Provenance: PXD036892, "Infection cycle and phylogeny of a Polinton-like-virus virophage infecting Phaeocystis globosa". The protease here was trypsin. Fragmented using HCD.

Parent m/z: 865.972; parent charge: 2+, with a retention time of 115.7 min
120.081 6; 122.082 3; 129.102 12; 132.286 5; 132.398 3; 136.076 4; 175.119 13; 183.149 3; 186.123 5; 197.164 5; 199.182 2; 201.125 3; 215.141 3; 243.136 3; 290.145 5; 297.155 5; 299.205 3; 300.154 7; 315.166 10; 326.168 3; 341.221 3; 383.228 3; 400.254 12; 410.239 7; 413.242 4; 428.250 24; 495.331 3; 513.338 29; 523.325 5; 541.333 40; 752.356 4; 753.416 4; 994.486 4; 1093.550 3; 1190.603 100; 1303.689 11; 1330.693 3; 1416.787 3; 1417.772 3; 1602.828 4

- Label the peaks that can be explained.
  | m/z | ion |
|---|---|
| 120.08 | imm. F |
| 175.12 | y1 |
| 186.12 | b2 |
| 201.13 | IS internal |
| 290.15 | y2 |
| 297.16 | b3-H2O |
| 300.15 | GEI internal |
| 315.17 | b3 |
| 326.17 | PVE internal |
| 400.25 | a4 |
| 410.24 | b4-H2O |
| 413.24 | GEII internal |
| 428.25 | b4 |
| 513.34 | a5 |
| 523.33 | b5-H2O |
| 541.33 | b5 |
| 752.36 | y6 |
| 994.49 | y8 |
| 1093.55 | y9 |
| 1190.60 | y10 |
| 1303.69 | y11 |
| 1602.83 | y14 |

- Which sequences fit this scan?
  * KGEIIPVEISVFEDR, 0.99

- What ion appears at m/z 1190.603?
  mz=1190.603; ion=y10; description=the last 10 residues (PVEISVFEDR), charge 1+

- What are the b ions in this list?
  b2, b3, b4 and b5.

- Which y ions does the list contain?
  y1, y2, y6, y8, y9, y10, y11 and y14.